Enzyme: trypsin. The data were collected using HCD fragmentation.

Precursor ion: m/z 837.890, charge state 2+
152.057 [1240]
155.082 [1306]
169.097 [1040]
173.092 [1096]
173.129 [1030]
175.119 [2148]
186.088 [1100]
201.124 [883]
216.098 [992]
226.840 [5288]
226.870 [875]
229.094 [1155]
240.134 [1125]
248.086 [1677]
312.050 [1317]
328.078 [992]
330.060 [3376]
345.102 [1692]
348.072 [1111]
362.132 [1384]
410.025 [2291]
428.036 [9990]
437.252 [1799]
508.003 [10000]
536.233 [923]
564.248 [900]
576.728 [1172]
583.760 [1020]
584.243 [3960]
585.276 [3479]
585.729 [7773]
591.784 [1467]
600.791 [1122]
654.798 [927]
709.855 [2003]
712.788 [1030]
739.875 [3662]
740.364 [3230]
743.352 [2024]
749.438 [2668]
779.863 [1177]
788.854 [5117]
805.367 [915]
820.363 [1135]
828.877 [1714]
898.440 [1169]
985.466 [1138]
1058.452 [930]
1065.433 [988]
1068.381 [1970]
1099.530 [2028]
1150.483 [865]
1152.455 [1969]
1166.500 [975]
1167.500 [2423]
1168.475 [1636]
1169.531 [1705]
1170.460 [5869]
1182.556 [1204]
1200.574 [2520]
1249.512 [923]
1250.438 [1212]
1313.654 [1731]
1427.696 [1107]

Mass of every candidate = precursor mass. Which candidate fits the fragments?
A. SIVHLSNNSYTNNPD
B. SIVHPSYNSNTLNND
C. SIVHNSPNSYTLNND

B, i.e. SIVHPSYNSNTLNND.

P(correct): 0.99
Fragment ions: {"248.086": "y(2)+", "362.132": "y(3)+", "201.124": "b(2)+", "437.252": "b(4)+", "898.440": "b(8)+", "985.466": "b(9)+", "1099.530": "b(10)+", "1200.574": "b(11)+", "600.791": "b(11)++", "1313.654": "b(12)+", "1427.696": "b(13)+", "345.102": "y(3)-NH3+", "1182.556": "b(11)-H2O+", "591.784": "b(11)-H2O++", "173.129": "a(2)+", "828.877": "prec-H2O++"}